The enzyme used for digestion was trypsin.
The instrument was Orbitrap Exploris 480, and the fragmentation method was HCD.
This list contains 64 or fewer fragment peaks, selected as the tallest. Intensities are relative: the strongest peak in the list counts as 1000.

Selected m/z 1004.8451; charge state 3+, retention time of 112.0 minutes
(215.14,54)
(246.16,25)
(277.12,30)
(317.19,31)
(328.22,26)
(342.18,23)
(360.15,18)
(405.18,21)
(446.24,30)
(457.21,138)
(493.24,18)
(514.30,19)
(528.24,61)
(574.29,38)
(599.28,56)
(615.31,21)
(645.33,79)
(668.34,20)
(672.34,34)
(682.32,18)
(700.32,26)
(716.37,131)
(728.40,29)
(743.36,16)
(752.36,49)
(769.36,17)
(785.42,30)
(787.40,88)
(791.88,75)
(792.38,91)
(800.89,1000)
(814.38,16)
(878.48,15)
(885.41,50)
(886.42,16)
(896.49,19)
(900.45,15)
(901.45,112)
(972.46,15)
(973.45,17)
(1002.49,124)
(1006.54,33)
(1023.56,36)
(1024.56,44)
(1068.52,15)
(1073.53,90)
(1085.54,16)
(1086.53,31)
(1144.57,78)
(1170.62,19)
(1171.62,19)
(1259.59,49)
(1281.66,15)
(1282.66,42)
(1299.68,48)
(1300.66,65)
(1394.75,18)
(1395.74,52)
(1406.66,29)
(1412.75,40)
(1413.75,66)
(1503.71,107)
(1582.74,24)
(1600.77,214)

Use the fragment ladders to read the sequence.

Taking the precursor at m/z 1004.8451 with its charge of 3+, we get a neutral mass of 3011.513 Da.

y series | from C-terminus | start H2O + H+ (19.018):
y2 246.16: +227.14 = a gap (could be A + R, or L/I + N, or Q + V, in either order)
y3 317.19: +71.03 = A
y4 446.24: +129.05 = E
y5 574.29: +128.05 = Q
y6 645.33: +71.04 = A
y7 716.37: +71.04 = A
y8 787.40: +71.03 = A
y9 901.45: +114.05 = N
y10 1002.49: +101.04 = T
y11 1073.53: +71.04 = A
y12 1144.57: +71.04 = A
y13 1259.59: +115.02 = D
y14 1406.66: +147.07 = F
y15 1503.71: +97.05 = P
y16 1600.77: +97.06 = P
Subtracting the last y ion from MH+: 1411.75 = a stretch of undetermined residues

b series | from N-terminus | start H+ (1.007):
b2 215.14: +214.13 = a gap (could be L/I + T, in either order)
b3 328.22: +113.08 = L/I
b4 514.30: +186.08 = W
b(n) 1023.56: +509.26 = a stretch of undetermined residues
b(n) 1170.62: +147.06 = F
b(n) 1299.68: +129.06 = E
b(n) 1412.75: +113.07 = L/I

From these steps alone: [214.13]LW[509.26]FELPPFDAATNAAAQEA[227.14]. L stands for leucine or isoleucine, which have the same mass.

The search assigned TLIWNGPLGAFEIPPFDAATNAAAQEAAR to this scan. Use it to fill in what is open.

214.13: TL, 214.132 by calculation
509.26: NGPLGA, 509.260 by calculation
227.14: AR, 227.138 by calculation
The whole peptide comes to 3011.514 Da, against 3011.513 measured.

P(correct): 99%
Labelled peaks: 800.89 (y16^2) | 1600.77 (y16) | 457.21 (internal PPFD) | 716.37 (y7) | 1002.49 (y10) | 901.45 (y9) | 1503.71 (y15) | 792.38 (y16-NH3^2) | 1073.53 (y11) | 787.40 (y8) | 645.33 (y6) | 1144.57 (y12) | 791.88 (y16-H2O^2) | 1413.75 (b13 iso1) | 528.24 (internal PPFDA) | 599.28 (internal PPFDAA) | 215.14 (b2) | 752.36 (y15^2) | 1259.59 (y13) | 1299.68 (b12) | 1024.56 (b10 iso1) | 1412.75 (b13) | 574.29 (y5) | 1023.56 (b10) | 1006.54 (b10-NH3) | 317.19 (y3) | 277.12 (internal FE) | 446.24 (y4) | 1406.66 (y14) | 328.22 (b3) | 246.16 (y2) | 342.18 (internal PPF) | 615.31 (internal PLGAFE) | 405.18 (internal GAFE) | 668.34 (b6-NH3) | 514.30 (b4) | 1171.62 (b11 iso1) | 1170.62 (b11) | 493.24 (y10-NH3^2) | 360.15 (internal PFD) | 1394.75 (b13-H2O) | 743.36 (y15-H2O^2) | 878.48 (b8-NH3) | 1281.66 (b12-H2O)